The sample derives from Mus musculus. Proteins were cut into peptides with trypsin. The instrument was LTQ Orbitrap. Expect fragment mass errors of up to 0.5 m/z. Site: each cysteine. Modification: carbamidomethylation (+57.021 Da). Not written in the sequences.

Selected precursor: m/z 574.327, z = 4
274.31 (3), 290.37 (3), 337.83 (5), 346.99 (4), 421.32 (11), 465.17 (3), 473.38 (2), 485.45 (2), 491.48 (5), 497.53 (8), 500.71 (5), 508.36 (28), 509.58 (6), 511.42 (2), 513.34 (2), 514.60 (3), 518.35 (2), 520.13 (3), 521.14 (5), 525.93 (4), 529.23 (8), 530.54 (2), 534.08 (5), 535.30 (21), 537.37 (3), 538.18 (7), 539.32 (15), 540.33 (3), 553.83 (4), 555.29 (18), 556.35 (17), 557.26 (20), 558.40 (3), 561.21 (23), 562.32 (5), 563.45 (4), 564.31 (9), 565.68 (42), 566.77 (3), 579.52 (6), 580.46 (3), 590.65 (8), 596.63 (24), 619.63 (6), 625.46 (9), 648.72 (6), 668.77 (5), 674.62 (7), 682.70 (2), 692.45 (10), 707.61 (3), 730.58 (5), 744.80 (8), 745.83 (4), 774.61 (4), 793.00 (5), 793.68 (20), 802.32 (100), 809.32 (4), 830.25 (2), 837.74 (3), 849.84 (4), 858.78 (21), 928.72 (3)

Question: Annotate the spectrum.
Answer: y(2) = 274.31 | y(3) = 421.32 | y(4) = 508.36 | y(5) = 579.52 | y(6) = 692.45 | y(14)++ = 774.61 | b(13)+++ = 497.53 | b(14)++ = 802.32 | b(15)++ = 858.78 | b(16)+++ = 596.63 | y(5) 13C = 580.46

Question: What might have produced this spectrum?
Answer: QKM(+15.99)TLESFSKVPPLIASFVR (high, 99%)

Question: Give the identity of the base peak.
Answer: m/z 802.32 is labelled b(14)++, which refers to the first 14 residues (QKMTLESFSKVPPL), charge 2+.

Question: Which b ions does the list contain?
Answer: b13, b14, b15 and b16.